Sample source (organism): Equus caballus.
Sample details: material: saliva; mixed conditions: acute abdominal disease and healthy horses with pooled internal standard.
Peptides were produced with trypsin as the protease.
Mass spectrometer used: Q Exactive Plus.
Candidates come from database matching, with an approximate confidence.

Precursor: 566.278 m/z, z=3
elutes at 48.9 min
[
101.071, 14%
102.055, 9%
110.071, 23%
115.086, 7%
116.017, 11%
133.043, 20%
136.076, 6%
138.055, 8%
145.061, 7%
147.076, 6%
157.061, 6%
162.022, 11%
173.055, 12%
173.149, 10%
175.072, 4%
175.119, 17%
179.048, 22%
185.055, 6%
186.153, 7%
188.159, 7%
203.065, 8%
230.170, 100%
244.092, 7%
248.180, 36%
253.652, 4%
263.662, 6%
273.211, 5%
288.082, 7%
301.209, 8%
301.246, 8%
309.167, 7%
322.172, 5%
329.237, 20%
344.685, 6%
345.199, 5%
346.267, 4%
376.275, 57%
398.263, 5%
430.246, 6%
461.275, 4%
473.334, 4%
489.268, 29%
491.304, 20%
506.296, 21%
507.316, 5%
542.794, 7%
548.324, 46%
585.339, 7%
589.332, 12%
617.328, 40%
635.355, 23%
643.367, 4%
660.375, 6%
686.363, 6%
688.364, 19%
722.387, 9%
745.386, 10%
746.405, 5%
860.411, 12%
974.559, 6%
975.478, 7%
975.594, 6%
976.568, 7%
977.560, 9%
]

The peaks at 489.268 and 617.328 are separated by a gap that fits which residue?
The difference is 128.060, which corresponds to glutamine (Q), residue mass 128.059.

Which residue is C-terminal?
Lysine, written K.

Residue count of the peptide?
Residues: 12.

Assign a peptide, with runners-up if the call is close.
(tmt)-VC(cam)QAGDDSSGDK(tmt)
Reliability: 0.99

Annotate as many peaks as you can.
- imm Q, 101.071
- imm C(cam), 133.043
- tag ion, 230.170
- internal-AGD, 244.092
- internal-GDD, 288.082
- a1, 301.246
- b1, 329.237
- y1, 376.275
- a2, 461.275
- b2, 489.268
- y2, 491.304
- y3, 548.324
- a3, 589.332
- b3, 617.328
- y4, 635.355
- b4, 688.364
- y5, 722.387
- b5, 745.386
- b6, 860.411

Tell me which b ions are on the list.
b1, b2, b3, b4, b5 and b6.